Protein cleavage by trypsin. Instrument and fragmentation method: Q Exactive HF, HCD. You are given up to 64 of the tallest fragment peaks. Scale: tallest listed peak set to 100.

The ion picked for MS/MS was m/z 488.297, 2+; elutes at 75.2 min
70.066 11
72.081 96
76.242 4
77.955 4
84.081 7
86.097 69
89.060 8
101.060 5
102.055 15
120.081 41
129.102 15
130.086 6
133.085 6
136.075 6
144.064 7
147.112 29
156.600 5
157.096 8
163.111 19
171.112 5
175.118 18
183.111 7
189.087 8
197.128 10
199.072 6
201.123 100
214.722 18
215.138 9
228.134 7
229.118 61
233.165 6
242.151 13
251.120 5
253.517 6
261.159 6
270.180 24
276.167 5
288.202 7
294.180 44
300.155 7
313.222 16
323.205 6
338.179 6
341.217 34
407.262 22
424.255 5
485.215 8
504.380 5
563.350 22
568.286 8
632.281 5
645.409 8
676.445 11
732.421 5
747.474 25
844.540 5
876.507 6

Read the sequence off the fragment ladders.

The neutral mass calculated from the precursor m/z 488.297 and charge 2+ is 974.579 Da.

y ladder, starting at 19.018 for water plus a proton, read from the C-terminus:
y1 147.112: +128.094 = K
y2 294.180: +147.068 = F
y3 407.262: +113.082 = L/I
y(n) 563.350: +156.088 = possibly R, or G + V (order not shown)
y(n) 676.445: +113.095 = L/I
y(n) 747.474: +71.029 = A
y(n) 876.507: +129.033 = E
End of the y ladder to MH+: 99.08 = V

For the b series, read from the N-terminus and start from a proton (1.007):
b2 229.118: +228.111 = possibly D + L/I, or E + V, or M + P (order not shown)
b3 300.155: +71.037 = A

Together the steps give VEAL[156.088]LFK, with each open stretch written as its mass. Each L may be isoleucine.

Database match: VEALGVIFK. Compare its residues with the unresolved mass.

Gap 156.088 -> GV (156.090)
The peptide's calculated mass is 974.580 Da.

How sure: firm
Peak identities:
147.112	y1
294.180	y2
407.262	y3
563.350	y5
676.445	y6
747.474	y7
876.507	y8
229.118	b2
300.155	b3
129.102	y1-H2O
130.086	y1-NH3
201.123	a2
157.096	internal GV
171.112	internal LG
233.165	internal IF-CO
242.151	internal ALG
261.159	internal IF
270.180	internal LGV
341.217	internal ALGV
72.081	immonium V
84.081	immonium K-NH3
86.097	immonium L/I
102.055	immonium E
120.081	immonium F